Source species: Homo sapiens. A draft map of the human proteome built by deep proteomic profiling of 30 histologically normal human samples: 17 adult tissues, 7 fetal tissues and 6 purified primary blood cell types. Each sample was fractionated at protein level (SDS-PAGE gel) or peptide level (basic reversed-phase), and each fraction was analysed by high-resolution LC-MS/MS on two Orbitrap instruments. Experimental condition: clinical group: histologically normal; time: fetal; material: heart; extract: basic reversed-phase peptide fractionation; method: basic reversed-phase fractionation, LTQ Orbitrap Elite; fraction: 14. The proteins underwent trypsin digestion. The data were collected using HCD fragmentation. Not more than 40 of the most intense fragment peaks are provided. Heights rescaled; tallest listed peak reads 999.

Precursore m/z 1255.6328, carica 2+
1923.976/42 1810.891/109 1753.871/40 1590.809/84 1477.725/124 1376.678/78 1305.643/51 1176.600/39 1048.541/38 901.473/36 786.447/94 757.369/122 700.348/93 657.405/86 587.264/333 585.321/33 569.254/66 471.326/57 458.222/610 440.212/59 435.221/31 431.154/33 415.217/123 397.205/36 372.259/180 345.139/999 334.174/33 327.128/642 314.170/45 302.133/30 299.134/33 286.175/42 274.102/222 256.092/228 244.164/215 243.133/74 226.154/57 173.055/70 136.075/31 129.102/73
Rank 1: [+43.0058]-ETAIELGYLTAEQFDEWVKPK
Conf.: 99%
Modifications: carbamylation on the N-terminus | Precursor error: +5.3 ppm | Matched intensity: 98% | Backbone bonds with an ion: 19 of 20 | Stretches of unproven order: P20-K21
Peak labels: y1-H2O (129.102), immonium Y (136.075), b1 (173.055), y2-H2O (226.154), IE internal (243.133), y2 (244.164), b2-H2O (256.092), b2 (274.102), TAI internal (286.175), TAE internal (302.133), AIE internal (314.170), b3-H2O (327.128), LGY internal (334.174), b3 (345.139), y3 (372.259), TAIE internal (415.217), DEW internal (431.154), GYLT internal (435.221), b4-H2O (440.212), b4 (458.222), y4 (471.326), b5-H2O (569.254), b5 (587.264), y5 (657.405), b6 (700.348), b7 (757.369), y6 (786.447), y7 (901.473), y8 (1048.541), y9 (1176.600), y10 (1305.643), y11 (1376.678), y12 (1477.725), y13 (1590.809), y14 (1753.871), y15 (1810.891), y16 (1923.976)